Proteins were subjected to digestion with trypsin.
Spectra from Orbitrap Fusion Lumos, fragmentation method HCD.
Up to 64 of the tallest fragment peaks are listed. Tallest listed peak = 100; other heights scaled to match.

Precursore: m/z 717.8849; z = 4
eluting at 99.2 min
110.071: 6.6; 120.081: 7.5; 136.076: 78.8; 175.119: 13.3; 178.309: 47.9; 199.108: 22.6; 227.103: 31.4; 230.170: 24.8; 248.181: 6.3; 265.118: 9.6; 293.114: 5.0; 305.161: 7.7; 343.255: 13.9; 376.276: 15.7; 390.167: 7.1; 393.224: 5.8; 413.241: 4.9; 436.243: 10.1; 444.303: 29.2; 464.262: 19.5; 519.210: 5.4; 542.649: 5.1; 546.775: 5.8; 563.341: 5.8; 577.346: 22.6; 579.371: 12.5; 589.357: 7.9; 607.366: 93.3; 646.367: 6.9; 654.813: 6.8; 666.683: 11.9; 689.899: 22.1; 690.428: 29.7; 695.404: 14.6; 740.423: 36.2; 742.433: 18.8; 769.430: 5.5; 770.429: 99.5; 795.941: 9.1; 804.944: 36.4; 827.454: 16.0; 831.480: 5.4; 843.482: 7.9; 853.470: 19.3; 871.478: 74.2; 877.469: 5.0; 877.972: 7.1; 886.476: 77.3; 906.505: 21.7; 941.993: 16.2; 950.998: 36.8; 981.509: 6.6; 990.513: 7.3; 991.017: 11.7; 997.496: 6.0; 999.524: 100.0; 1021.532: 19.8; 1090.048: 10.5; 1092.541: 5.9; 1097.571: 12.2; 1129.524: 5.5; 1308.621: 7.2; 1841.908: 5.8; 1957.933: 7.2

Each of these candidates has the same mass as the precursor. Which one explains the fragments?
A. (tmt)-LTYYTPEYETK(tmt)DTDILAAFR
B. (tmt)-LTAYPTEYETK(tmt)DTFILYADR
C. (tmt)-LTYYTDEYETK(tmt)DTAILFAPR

Result: A, (tmt)-LTYYTPEYETK(tmt)DTDILAAFR.

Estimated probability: 99%
Peaks accounted for: 175.119 -> y1; 393.224 -> y3; 464.262 -> y4; 577.346 -> y5; 690.428 -> y6; 906.505 -> y8; 1021.532 -> y9; 689.899 -> y10++; 740.423 -> y11++; 804.944 -> y12++; 886.476 -> y13++; 950.998 -> y14++; 999.524 -> y15++; 666.683 -> y15+++; 343.255 -> b1; 444.303 -> b2; 607.366 -> b3; 770.429 -> b4; 871.478 -> b5; 1097.571 -> b7; 1090.048 -> b14++; 305.161 -> y2-NH3; 795.941 -> y12-H2O++; 877.469 -> y13-H2O++; 941.993 -> y14-H2O++; 990.513 -> y15-H2O++; 991.017 -> y15-NH3++; 589.357 -> b3-H2O; 853.470 -> b5-H2O; 579.371 -> a3; 742.433 -> a4; 843.482 -> a5; 199.108 -> int TP; 227.103 -> int PE; 265.118 -> int TY; 293.114 -> int EY; 390.167 -> int PEY; 413.241 -> int DILA; 519.210 -> int PEYE; 120.081 -> Imm-F; 136.076 -> Imm-Y; 230.170 -> whole tag; 877.972 -> y13-H2O++ isotope